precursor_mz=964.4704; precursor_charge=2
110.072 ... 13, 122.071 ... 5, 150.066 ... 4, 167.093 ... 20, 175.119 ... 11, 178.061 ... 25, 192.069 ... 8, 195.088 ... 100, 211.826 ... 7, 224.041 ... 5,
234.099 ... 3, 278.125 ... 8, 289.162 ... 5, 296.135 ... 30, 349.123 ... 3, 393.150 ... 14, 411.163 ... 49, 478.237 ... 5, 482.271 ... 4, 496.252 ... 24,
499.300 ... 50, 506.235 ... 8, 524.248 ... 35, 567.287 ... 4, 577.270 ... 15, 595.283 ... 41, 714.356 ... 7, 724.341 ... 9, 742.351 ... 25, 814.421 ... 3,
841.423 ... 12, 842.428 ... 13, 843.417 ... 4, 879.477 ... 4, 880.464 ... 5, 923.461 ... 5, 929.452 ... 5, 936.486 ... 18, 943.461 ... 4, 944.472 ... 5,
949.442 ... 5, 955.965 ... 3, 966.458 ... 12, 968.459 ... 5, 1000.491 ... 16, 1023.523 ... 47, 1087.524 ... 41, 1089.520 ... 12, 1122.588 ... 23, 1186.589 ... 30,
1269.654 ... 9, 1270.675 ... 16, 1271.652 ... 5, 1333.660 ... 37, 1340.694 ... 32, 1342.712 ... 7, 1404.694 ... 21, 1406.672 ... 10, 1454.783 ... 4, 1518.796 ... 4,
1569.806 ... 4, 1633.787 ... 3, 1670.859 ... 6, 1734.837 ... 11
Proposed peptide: GHTDIAFVSGPM[Oxidation]AEPINR [0.99]
Molecular formula: C83H130N24O27S
Theoretical neutral mass: 1926.9258 Da
Error: +0.2 ppm
Organism: Bacillus subtilis
Order not fixed by the main ion series: G1-H2, P11-E14, P15-I16
Matched peaks:
110.072 ... 13 imm. H, 122.071 ... 5 ?, 150.066 ... 4 ?, 167.093 ... 20 a2, 175.119 ... 11 y1, 178.061 ... 25 ?, 192.069 ... 8 ?, 195.088 ... 100 b2, 211.826 ... 7 ?, 224.041 ... 5 ?,
234.099 ... 3 ?, 278.125 ... 8 b3-H2O, 289.162 ... 5 y2, 296.135 ... 30 b3, 349.123 ... 3 ?, 393.150 ... 14 b4-H2O, 411.163 ... 49 b4, 478.237 ... 5 ?, 482.271 ... 4 y4-NH3, 496.252 ... 24 a5,
499.300 ... 50 y4, 506.235 ... 8 b5-H2O, 524.248 ... 35 b5, 567.287 ... 4 a6, 577.270 ... 15 b6-H2O, 595.283 ... 41 b6, 714.356 ... 7 a7, 724.341 ... 9 b7-H2O, 742.351 ... 25 b7, 814.421 ... 3 ?,
841.423 ... 12 b8, 842.428 ... 13 b8 isotope, 843.417 ... 4 ?, 879.477 ... 4 ?, 880.464 ... 5 ?, 923.461 ... 5 ?, 929.452 ... 5 ?, 936.486 ... 18 y9-CH4SO, 943.461 ... 4 y8, 944.472 ... 5 y8 isotope,
949.442 ... 5 ?, 955.965 ... 3 parent-NH3++, 966.458 ... 12 ?, 968.459 ... 5 ?, 1000.491 ... 16 y9, 1023.523 ... 47 y10-CH4SO, 1087.524 ... 41 y10, 1089.520 ... 12 ?, 1122.588 ... 23 y11-CH4SO, 1186.589 ... 30 y11,
1269.654 ... 9 y12-CH4SO, 1270.675 ... 16 ?, 1271.652 ... 5 ?, 1333.660 ... 37 y12, 1340.694 ... 32 y13-CH4SO, 1342.712 ... 7 ?, 1404.694 ... 21 y13, 1406.672 ... 10 ?, 1454.783 ... 4 ?, 1518.796 ... 4 ?,
1569.806 ... 4 ?, 1633.787 ... 3 ?, 1670.859 ... 6 ?, 1734.837 ... 11 ?

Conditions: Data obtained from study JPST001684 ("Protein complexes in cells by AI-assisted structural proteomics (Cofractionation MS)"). Source organism: Bacillus subtilis subsp. subtilis str. 168. Conditions of this sample: strain: 168. Digestion was done with trypsin. Instrument | Q Exactive.